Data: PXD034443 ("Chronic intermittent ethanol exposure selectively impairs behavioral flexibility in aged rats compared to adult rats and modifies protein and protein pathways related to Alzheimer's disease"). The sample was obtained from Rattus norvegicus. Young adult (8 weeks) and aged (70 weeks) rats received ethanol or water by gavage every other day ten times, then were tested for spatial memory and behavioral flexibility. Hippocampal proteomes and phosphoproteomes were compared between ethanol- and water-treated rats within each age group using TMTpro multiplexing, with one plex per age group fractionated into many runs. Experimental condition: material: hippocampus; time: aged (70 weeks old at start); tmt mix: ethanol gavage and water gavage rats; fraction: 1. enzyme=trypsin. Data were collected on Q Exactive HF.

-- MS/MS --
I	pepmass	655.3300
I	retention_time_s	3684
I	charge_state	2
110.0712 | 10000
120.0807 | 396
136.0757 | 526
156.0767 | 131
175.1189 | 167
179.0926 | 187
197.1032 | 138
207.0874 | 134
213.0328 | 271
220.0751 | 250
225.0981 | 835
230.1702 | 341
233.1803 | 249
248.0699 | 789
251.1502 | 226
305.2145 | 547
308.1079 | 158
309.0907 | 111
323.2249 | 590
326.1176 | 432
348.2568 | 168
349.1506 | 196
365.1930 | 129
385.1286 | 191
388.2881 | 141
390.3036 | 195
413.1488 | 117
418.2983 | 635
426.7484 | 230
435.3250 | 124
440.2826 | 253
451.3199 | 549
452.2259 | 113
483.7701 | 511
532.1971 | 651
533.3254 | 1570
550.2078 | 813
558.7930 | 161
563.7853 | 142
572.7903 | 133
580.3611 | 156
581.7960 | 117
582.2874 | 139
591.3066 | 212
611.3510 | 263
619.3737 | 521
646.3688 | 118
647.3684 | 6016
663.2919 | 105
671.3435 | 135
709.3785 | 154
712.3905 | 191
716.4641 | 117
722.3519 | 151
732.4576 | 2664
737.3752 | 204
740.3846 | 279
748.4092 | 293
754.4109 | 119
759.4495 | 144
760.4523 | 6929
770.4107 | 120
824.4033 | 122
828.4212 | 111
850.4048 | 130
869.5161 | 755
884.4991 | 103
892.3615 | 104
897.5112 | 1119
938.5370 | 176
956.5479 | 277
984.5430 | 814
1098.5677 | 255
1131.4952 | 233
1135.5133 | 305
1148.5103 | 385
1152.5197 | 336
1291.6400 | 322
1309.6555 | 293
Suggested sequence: (+304.21)-LDNLHSC(+57.02)F - 99%
Theoretical neutral mass: 1308.6457 Da
Explained intensity: 80%
Annotated peaks:
110.0712 imm H
120.0807 imm F
197.1032 internal-HS-CO
207.0874 internal-HS-H2O
220.0751 internal-SC(+57.02)-CO
225.0981 internal-HS
248.0699 internal-SC(+57.02)
251.1502 internal-LH
305.2145 whole tag
308.1079 y2-H2O
326.1176 y2
365.1930 internal-NLH
385.1286 internal-HSC(+57.02)
390.3036 a1
413.1488 y3
418.2983 b1
452.2259 internal-NLHS
483.7701 b6-H2O 2+
532.1971 y4-H2O
533.3254 b2
550.2078 y4
563.7853 b7-H2O 2+
572.7903 b7 2+
619.3737 a3
647.3684 b3
663.2919 y5
732.4576 a4
760.4523 b4
869.5161 a5
892.3615 y7
897.5112 b5
956.5479 a6
984.5430 b6
1309.6555 parent